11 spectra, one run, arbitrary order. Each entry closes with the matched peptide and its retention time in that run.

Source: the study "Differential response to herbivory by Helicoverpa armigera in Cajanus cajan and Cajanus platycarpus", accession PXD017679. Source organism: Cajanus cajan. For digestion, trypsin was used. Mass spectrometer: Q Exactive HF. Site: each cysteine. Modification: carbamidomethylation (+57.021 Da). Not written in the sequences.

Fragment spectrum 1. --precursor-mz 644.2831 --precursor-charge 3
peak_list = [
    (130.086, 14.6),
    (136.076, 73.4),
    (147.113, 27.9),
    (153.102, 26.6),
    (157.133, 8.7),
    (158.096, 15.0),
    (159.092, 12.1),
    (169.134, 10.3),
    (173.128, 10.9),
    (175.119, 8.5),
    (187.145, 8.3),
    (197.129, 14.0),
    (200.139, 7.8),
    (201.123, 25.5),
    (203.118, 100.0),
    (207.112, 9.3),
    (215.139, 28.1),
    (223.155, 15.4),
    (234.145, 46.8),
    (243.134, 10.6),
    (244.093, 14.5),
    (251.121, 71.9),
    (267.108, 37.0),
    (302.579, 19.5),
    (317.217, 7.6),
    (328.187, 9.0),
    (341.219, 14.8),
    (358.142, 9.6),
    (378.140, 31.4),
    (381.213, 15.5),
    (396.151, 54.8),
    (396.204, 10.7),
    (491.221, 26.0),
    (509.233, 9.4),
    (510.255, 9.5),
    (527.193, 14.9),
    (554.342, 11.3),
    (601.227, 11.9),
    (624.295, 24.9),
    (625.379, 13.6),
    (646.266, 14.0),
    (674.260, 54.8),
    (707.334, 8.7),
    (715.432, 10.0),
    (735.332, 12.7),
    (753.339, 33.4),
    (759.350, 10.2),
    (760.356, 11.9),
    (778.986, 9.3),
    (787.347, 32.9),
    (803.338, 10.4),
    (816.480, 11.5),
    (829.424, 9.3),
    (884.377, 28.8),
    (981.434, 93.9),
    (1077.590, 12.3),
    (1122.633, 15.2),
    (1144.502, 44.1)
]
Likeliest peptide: FMEEHIYPMENEFSK [0.99]
Assigned peaks: y_1 (147.11), y_2 (234.15), y_3 (381.21), y_4 (510.26), y_5 (624.30), y_6 (753.34), y_7 (884.38), y_8 (981.43), y_8++ (491.22), y_9 (1144.50), b_5 (674.26), b_6 (787.35), y_1-NH3 (130.09), y_6-H2O (735.33), a_2 (251.12), a_5 (646.27), a_6 (759.35), int. EN (244.09), int. EH (267.11), int. PME (358.14), int. EEH-H2O (378.14), int. EEH (396.15), int. EEHI (509.23), int. MEEH (527.19), int. PMENE (601.23), Imm-Y (136.08)
Eluted at 72.2 min

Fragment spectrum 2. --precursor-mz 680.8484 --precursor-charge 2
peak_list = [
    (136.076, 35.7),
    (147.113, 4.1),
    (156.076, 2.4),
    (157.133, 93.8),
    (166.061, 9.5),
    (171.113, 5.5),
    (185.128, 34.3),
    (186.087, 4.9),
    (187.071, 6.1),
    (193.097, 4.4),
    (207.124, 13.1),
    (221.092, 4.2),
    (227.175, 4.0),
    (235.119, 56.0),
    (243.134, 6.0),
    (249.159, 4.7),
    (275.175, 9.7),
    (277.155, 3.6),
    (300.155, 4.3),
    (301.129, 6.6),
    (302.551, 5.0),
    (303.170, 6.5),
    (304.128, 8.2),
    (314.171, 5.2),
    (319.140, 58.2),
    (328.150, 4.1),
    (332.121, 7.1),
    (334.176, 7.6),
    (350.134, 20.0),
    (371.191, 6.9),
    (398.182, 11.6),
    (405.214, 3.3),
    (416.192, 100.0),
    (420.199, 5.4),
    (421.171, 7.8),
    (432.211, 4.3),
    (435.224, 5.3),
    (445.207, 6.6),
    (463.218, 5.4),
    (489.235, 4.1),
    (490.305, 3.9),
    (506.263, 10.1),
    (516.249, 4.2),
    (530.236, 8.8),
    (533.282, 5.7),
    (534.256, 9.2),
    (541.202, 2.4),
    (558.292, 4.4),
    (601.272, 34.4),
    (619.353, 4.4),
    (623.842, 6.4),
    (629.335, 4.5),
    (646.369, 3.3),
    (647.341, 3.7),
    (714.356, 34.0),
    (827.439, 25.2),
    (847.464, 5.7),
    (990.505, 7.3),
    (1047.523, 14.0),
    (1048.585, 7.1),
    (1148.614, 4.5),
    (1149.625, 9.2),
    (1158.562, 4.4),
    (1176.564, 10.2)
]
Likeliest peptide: AIEGYLLANPHY [0.99]
Assigned peaks: y_2 (319.14), y_3 (416.19), y_4 (530.24), y_5 (601.27), y_6 (714.36), y_7 (827.44), y_8 (990.51), y_9 (1047.52), y_10 (1176.56), b_2 (185.13), b_3 (314.17), b_4 (371.19), b_5 (534.26), b_6 (647.34), y_2-H2O (301.13), y_3-H2O (398.18), y_10-H2O (1158.56), b_5-H2O (516.25), b_6-H2O (629.34), a_2 (157.13), a_5 (506.26), int. AN (186.09), int. EG (187.07), int. GY-CO (193.10), int. PH-CO (207.12), int. GY (221.09), int. LL (227.18), int. PH (235.12), int. IE (243.13), int. YL-CO (249.16), int. YL (277.16), int. IEG (300.16), int. EGY-H2O (332.12), int. GYL (334.18), int. EGY (350.13), int. ANPH (420.20), int. IEGY (463.22), Imm-Y (136.08)
Eluted at 76.8 min

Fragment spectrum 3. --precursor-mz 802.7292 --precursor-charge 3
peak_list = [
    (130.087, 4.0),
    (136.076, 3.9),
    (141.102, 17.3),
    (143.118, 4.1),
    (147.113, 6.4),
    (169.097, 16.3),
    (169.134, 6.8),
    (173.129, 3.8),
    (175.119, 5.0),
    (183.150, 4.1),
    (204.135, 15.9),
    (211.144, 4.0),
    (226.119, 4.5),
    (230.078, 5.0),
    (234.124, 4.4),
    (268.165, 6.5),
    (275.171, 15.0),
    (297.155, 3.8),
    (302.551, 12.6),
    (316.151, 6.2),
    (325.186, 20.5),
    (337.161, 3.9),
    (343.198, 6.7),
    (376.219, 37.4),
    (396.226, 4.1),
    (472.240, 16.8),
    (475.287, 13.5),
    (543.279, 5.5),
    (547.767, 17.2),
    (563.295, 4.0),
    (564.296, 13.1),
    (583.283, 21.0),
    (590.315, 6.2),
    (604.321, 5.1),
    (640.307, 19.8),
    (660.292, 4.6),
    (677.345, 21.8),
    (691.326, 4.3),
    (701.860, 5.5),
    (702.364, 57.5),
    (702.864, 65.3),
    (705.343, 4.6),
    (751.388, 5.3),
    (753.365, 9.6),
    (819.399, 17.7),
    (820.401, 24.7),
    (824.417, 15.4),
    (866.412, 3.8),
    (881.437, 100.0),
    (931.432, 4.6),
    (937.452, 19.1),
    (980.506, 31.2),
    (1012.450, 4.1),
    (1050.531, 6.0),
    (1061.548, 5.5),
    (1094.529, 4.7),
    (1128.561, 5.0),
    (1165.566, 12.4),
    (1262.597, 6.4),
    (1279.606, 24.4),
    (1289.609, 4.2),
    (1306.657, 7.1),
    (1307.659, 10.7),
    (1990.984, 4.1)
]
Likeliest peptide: APVQAHFGELDNFVGFSDVTAGK [0.99]
Assigned peaks: y_1 (147.11), y_2 (204.14), y_3 (275.17), y_4 (376.22), y_5 (475.29), y_6 (590.32), y_7 (677.35), y_8 (824.42), y_9 (881.44), y_10 (980.51), y_11++ (564.30), b_2 (169.10), b_3 (268.17), b_4 (396.23), b_6 (604.32), b_7 (751.39), b_9 (937.45), b_10 (1050.53), b_11 (1165.57), b_11++ (583.28), b_12 (1279.61), b_12++ (640.31), y_1-NH3 (130.09), y_16-H2O++ (819.40), a_2 (141.10), int. DN (230.08), int. DVT (316.15), int. PVQ (325.19), int. QAH (337.16)
Eluted at 91.0 min

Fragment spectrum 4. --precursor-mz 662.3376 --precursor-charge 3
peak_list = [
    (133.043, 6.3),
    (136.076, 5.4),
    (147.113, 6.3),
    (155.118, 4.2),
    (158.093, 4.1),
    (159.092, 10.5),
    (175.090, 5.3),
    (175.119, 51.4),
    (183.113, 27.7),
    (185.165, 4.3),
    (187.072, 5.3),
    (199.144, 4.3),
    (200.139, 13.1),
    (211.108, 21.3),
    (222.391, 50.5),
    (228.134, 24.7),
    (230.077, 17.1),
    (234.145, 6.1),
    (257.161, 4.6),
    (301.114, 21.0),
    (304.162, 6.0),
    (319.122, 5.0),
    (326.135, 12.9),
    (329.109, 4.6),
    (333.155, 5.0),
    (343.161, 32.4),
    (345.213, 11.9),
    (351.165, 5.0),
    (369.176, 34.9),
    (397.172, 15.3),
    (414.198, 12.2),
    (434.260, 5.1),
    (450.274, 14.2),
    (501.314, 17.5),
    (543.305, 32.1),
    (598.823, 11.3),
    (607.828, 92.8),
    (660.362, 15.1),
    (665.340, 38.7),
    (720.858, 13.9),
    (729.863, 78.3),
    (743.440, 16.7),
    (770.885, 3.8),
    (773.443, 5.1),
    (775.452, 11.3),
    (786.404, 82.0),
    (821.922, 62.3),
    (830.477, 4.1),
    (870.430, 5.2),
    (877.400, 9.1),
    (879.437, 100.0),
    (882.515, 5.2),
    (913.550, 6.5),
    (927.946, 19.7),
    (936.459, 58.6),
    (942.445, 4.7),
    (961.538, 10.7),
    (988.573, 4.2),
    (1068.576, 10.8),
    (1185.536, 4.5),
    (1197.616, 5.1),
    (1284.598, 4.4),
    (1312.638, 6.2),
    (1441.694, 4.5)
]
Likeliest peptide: LNDAIEDEGERLENLVR [0.99]
Assigned peaks: y_1 (175.12), y_4 (501.31), y_6 (743.44), y_7++ (450.27), y_9++ (543.31), y_10++ (607.83), y_11++ (665.34), y_12++ (729.86), y_13++ (786.40), y_14++ (821.92), y_15++ (879.44), y_16++ (936.46), b_2 (228.13), b_3 (343.16), b_4 (414.20), y_1-NH3 (158.09), y_2-NH3 (257.16), y_7-NH3 (882.52), y_9-NH3 (1068.58), y_10-NH3 (1197.62), y_10-H2O++ (598.82), y_11-NH3 (1312.64), y_12-NH3 (1441.69), y_12-H2O++ (720.86), y_15-H2O++ (870.43), y_16-NH3++ (927.95), b_2-NH3 (211.11), b_3-NH3 (326.14), b_4-NH3 (397.17), a_2 (200.14), int. DA (187.07), int. ND (230.08), int. NDA (301.11)
Eluted at 83.2 min

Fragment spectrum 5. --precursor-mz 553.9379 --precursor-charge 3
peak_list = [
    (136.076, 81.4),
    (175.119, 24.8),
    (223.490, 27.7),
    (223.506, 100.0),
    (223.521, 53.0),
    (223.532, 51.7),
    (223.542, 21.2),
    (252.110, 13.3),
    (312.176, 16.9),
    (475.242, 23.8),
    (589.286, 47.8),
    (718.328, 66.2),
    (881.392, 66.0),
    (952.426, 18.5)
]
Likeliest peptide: LKHNNTAYENYHR [0.99]
Assigned peaks: y_1 (175.12), y_2 (312.18), y_3 (475.24), y_4 (589.29), y_5 (718.33), y_6 (881.39), y_7 (952.43), int. HN (252.11), Imm-Y (136.08)
Eluted at 20.1 min

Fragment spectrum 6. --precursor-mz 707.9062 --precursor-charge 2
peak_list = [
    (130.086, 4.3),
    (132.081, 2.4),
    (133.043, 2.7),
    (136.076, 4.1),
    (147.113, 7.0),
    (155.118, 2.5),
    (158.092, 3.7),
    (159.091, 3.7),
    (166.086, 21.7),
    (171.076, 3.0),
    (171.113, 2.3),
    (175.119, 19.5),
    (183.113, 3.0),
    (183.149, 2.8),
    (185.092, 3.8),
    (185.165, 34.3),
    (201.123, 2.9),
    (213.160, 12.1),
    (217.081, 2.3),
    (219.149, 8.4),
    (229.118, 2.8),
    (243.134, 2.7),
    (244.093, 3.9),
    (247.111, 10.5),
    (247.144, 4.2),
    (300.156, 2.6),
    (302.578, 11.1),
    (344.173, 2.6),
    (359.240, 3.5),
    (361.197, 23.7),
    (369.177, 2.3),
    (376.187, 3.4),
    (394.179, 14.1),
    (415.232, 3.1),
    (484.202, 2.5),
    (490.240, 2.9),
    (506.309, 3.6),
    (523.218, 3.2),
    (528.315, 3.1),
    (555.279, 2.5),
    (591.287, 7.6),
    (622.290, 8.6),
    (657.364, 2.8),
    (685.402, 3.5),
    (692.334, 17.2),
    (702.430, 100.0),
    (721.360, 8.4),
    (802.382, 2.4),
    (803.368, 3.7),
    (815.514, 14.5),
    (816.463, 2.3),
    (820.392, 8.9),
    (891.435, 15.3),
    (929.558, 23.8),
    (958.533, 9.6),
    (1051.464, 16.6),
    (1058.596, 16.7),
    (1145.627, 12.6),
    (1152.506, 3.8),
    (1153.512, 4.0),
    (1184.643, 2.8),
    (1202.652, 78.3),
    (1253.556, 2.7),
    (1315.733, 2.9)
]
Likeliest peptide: VLGSENLPVFALR [0.99]
Assigned peaks: y_1 (175.12), y_3 (359.24), y_4 (506.31), y_6 (702.43), y_7 (815.51), y_8 (929.56), y_9 (1058.60), y_10 (1145.63), y_11 (1202.65), y_12 (1315.73), b_2 (213.16), y_1-NH3 (158.09), y_6-NH3 (685.40), y_11-H2O (1184.64), a_2 (185.17), int. LG (171.11), int. SE (217.08), int. VF-CO (219.15), int. EN (244.09), int. VF (247.14), int. PVFA (415.23), int. PVFAL (528.32)
Eluted at 93.3 min

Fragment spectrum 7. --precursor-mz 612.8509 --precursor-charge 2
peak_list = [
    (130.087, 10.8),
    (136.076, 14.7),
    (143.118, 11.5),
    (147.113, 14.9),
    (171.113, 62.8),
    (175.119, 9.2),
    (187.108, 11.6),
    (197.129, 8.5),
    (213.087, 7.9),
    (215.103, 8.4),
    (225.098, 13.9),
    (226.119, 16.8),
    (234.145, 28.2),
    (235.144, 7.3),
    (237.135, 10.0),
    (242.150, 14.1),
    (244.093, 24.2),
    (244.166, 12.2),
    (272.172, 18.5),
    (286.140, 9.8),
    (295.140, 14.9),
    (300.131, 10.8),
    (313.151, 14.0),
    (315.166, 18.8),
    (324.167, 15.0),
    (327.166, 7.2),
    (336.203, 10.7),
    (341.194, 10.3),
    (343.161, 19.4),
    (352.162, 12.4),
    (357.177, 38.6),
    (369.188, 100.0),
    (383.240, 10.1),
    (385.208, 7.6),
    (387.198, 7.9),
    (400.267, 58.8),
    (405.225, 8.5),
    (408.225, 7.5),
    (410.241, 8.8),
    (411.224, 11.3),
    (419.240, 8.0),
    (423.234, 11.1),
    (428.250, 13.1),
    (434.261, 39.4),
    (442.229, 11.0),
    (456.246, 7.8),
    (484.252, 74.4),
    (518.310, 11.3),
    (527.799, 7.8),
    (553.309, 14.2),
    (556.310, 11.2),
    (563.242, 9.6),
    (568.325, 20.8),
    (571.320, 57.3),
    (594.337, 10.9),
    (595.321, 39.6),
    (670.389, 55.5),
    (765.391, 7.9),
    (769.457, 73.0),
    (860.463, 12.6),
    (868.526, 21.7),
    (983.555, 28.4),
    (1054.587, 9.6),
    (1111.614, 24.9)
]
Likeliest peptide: LGADVVVHSISK [0.99]
Assigned peaks: y_1 (147.11), y_2 (234.15), y_4 (434.26), y_5 (571.32), y_6 (670.39), y_7 (769.46), y_8 (868.53), y_9 (983.56), y_10 (1054.59), y_10++ (527.80), y_11 (1111.61), y_11++ (556.31), b_2 (171.11), b_3 (242.15), b_4 (357.18), b_5 (456.25), y_1-NH3 (130.09), y_5-H2O (553.31), b_9-H2O (860.46), a_2 (143.12), a_5 (428.25), int. DV-CO (187.11), int. DV (215.10), int. HS (225.10), int. VH (237.14), int. GAD (244.09), int. ADV (286.14), int. VHS (324.17), int. VVH (336.20), int. GADV (343.16), int. ADVV (385.21), int. VVHS (423.23)
Eluted at 53.5 min

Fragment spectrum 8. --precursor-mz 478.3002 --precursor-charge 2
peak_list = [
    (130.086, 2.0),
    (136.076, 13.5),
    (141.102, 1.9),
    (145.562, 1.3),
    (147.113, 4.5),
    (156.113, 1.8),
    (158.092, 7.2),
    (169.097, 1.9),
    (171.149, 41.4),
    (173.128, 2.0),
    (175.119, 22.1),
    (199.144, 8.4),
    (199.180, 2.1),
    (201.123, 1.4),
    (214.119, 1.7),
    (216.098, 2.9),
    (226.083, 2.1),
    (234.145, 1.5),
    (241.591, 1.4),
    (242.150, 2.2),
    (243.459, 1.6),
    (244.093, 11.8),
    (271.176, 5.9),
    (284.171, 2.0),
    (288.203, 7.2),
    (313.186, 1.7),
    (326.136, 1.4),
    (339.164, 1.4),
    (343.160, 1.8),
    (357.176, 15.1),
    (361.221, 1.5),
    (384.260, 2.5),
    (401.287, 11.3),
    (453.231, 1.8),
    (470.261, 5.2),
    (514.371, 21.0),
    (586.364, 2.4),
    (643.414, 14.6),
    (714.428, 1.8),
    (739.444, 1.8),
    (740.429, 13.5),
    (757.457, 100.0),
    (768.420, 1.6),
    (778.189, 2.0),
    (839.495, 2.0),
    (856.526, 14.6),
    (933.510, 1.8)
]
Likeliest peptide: VVNELILR [0.99]
Assigned peaks: y_1 (175.12), y_2 (288.20), y_3 (401.29), y_4 (514.37), y_5 (643.41), y_6 (757.46), y_7 (856.53), b_2 (199.14), b_3 (313.19), y_1-NH3 (158.09), y_2-NH3 (271.18), y_3-NH3 (384.26), y_6-H2O (739.44), y_6-NH3 (740.43), y_7-NH3 (839.50), a_2 (171.15), int. VN (214.12), int. NE-CO (216.10), int. NE-H2O (226.08), int. NE (244.09), int. NEL-H2O (339.16), int. VNE (343.16), int. NEL (357.18), int. NELI (470.26)
Eluted at 62.4 min

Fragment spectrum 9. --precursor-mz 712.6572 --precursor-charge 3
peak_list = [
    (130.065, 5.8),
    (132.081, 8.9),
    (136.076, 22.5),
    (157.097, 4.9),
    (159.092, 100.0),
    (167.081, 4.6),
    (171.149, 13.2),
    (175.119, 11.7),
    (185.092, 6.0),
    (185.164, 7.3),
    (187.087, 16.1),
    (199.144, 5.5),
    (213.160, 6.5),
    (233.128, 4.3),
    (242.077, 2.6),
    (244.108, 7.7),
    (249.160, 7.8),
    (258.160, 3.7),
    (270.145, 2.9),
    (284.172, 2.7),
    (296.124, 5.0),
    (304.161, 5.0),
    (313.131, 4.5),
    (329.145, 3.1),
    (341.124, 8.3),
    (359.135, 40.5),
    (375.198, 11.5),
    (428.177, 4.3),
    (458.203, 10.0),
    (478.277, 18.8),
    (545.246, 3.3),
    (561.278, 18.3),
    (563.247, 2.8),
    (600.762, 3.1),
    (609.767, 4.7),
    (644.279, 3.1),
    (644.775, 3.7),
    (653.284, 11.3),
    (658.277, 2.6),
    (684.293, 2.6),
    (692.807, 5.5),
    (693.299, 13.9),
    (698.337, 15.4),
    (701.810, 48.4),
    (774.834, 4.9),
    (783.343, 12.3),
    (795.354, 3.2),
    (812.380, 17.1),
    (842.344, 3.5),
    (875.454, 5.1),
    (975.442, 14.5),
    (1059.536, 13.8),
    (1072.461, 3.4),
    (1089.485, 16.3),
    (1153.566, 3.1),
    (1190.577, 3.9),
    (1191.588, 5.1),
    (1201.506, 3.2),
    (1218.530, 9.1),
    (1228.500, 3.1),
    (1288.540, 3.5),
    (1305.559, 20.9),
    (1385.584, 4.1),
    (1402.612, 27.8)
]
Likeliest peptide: DGWVLYPSENYNHWAER [0.99]
Assigned peaks: y_1 (175.12), y_2 (304.16), y_3 (375.20), y_4 (561.28), y_5 (698.34), y_6 (812.38), y_7 (975.44), y_8 (1089.49), y_8++ (545.25), y_9 (1218.53), y_9++ (609.77), y_10 (1305.56), y_10++ (653.28), y_11 (1402.61), y_11++ (701.81), y_12++ (783.34), b_3 (359.14), b_4 (458.20), y_6-NH3 (795.35), y_8-NH3 (1072.46), y_9-NH3 (1201.51), y_9-H2O++ (600.76), y_10-NH3 (1288.54), y_10-H2O++ (644.28), y_10-NH3++ (644.78), y_11-NH3 (1385.58), y_11-H2O++ (692.81), y_11-NH3++ (693.30), y_12-NH3++ (774.83), b_3-H2O (341.12), int. PS-CO (157.10), int. PS-H2O (167.08), int. PS (185.09), int. VL-CO (185.16), int. VL (213.16), int. GW (244.11), int. PSEN (428.18), Imm-Y (136.08), Imm-W (159.09)
Eluted at 81.9 min

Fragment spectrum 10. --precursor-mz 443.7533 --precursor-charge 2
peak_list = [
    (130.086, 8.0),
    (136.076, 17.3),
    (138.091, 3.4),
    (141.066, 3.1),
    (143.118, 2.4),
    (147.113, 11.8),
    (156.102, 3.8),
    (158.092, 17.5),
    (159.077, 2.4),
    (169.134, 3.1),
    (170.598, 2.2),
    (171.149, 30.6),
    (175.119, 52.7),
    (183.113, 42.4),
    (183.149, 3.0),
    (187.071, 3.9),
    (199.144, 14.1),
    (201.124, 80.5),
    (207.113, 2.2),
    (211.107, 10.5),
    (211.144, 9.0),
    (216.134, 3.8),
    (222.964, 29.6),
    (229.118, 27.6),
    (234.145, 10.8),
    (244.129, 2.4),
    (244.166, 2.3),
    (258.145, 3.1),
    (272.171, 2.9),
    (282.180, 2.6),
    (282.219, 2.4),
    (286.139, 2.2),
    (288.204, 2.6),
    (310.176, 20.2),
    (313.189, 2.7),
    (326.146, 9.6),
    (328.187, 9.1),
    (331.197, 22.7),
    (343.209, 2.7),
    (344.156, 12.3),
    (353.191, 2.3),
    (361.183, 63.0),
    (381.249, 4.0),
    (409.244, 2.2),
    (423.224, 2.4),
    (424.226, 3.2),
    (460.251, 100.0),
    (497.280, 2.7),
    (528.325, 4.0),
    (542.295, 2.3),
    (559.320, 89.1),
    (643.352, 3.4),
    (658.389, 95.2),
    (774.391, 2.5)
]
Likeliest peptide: EVVVVGER [0.99]
Assigned peaks: y_1 (175.12), y_3 (361.18), y_4 (460.25), y_5 (559.32), y_6 (658.39), b_2 (229.12), b_3 (328.19), y_1-NH3 (158.09), y_3-NH3 (344.16), y_5-NH3 (542.30), b_2-H2O (211.11), b_3-H2O (310.18), b_4-H2O (409.24), a_2 (201.12), int. GE-CO (159.08), int. VV-CO (171.15), int. GE (187.07), int. VV (199.14), int. VGE (286.14)
Looks chimeric with: IQEALMDGKPAR (3+), giving y_3 (343.21), y_5 (528.33), y_6 (643.35), y_7 (774.39)
Eluted at 38.2 min

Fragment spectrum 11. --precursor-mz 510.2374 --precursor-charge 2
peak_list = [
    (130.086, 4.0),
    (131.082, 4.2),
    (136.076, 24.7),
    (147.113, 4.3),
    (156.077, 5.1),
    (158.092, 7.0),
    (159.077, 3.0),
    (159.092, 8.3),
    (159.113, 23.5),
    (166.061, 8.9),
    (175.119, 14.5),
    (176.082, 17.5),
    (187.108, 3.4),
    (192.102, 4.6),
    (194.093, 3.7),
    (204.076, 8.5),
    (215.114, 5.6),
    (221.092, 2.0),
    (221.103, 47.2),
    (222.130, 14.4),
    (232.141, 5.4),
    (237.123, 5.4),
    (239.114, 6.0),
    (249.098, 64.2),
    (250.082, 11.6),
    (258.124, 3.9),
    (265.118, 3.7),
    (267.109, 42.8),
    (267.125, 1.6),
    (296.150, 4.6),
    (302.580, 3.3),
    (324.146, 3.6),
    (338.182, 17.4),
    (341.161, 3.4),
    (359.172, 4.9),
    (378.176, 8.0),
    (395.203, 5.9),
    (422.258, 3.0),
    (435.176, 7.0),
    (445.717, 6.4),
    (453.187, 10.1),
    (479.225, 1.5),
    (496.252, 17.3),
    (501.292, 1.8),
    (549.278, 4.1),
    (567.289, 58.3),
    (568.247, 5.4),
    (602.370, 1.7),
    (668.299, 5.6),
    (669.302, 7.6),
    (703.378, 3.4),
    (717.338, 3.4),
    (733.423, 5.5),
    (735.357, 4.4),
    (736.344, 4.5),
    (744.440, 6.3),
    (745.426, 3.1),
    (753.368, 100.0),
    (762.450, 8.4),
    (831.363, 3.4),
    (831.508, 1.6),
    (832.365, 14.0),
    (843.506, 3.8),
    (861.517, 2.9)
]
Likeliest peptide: EHWATYGR [0.99]
Assigned peaks: y_1 (175.12), y_2 (232.14), y_3 (395.20), y_4 (496.25), y_5 (567.29), y_6 (753.37), y_7++ (445.72), b_2 (267.11), b_3 (453.19), y_1-NH3 (158.09), y_2-NH3 (215.11), y_3-NH3 (378.18), y_4-NH3 (479.23), y_5-H2O (549.28), y_6-H2O (735.36), y_6-NH3 (736.34), b_2-H2O (249.10), b_3-H2O (435.18), a_2 (239.11), int. YG (221.09), int. TY-CO (237.12), int. WA (258.12), int. TY (265.12), int. HW-CO (296.15), int. HW (324.15), int. WAT-H2O (341.16), int. WAT (359.17), Imm-Y (136.08), Imm-W (159.09)
Eluted at 32.9 min